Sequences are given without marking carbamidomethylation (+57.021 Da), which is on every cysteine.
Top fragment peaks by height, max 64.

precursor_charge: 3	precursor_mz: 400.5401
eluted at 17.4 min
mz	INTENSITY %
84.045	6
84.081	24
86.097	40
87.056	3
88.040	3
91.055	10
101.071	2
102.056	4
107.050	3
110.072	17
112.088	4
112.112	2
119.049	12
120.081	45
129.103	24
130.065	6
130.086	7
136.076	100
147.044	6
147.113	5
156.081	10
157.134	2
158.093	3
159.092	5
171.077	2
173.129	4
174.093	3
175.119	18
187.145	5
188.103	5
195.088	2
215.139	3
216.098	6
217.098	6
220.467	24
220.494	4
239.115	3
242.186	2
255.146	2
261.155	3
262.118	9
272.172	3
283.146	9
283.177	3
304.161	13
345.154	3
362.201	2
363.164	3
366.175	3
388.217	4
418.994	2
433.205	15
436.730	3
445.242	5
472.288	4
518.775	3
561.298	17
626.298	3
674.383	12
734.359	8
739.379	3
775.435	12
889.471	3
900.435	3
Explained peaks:
Imm-E-H2O 84.045
Imm-K-NH3 84.081
Imm-L/I 86.097
Imm-N 87.056
Imm-E 102.056
Imm-R-NH3 112.088
Imm-F 120.081
Imm-Y 136.076
y1-NH3 158.093
y1 175.119
int. TL-CO 187.145
int. NT-CO 188.103
int. TL 215.139
int. NT 216.098
int. LK 242.186
int. FN 262.118
a2 283.146
y2 304.161
int. FNT-H2O 345.154
int. FNT 363.164
y6++ 388.217
y3 433.205
y7-NH3++ 436.730
y7++ 445.242
y8++ 518.775
y4 561.298
y5 674.383
y6 775.435
y7 889.471
Best match: YFNTLKEER 99%
Modified residues: none
Formula: C54H82N14O17
Calculated monoisotopic mass: 1198.5982 Da
Cleavages seen: 8 of 8
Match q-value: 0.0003
Protein: ethanolamine kinase (PF3D7_1124600, Q8IIB7)
Protein's organism: Plasmodium falciparum
Precursor neutral mass: 1198.598 Da

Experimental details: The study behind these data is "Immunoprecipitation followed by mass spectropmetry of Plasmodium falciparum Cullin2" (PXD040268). The specimen is from Plasmodium falciparum 3D7. Conditions of this sample: material: asexual blood-stage parasites (saponin-isolated); genotype: PfCullin-2-cDDHA knock-in (HA-tagged); treatment: bait PfCullin-2-HA; extract: anti-HA immunoprecipitate. The peptides result from digestion with trypsin. Mass spectrometer Q Exactive HF, fragmentation HCD.